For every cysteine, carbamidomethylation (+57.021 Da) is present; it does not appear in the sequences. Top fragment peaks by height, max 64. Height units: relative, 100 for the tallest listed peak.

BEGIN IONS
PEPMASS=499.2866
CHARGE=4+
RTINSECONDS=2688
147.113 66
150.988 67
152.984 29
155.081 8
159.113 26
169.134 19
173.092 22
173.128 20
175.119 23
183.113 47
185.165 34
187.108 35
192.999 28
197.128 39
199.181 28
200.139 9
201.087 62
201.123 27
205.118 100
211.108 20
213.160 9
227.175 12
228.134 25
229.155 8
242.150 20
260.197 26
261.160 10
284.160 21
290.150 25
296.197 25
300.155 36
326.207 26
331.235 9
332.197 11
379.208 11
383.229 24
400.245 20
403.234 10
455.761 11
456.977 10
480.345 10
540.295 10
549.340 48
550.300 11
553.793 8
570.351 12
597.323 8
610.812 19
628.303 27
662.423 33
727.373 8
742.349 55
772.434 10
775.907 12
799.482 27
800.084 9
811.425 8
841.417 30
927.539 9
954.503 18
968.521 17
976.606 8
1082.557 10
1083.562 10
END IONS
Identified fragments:
y1	147.11
y2	260.20
y3	331.24
y5	549.34
y6	662.42
y7	799.48
y7++	400.25
y8	927.54
y10++	570.35
b2	228.13
b8	954.50
y8-NH3++	455.76
b2-NH3	211.11
a2	200.14
int(FAA)	290.15
int(IFA)	332.20
int(IQH)	379.21
int(IFAA)	403.23
Top candidate: LNLRNEDVIQHIFAAIK
ID confidence: 99%
Modifications: none
Formula: C90H148N26O25
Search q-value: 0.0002
Neutral mass: 1993.117 Da
Residues the ladder does not order: L1-N2, L3-D7, F13-A14

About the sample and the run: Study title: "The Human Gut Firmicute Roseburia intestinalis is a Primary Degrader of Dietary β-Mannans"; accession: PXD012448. Species: Roseburia intestinalis L1-82. The peptides result from digestion with trypsin. Spectra from Q Exactive, fragmentation method HCD.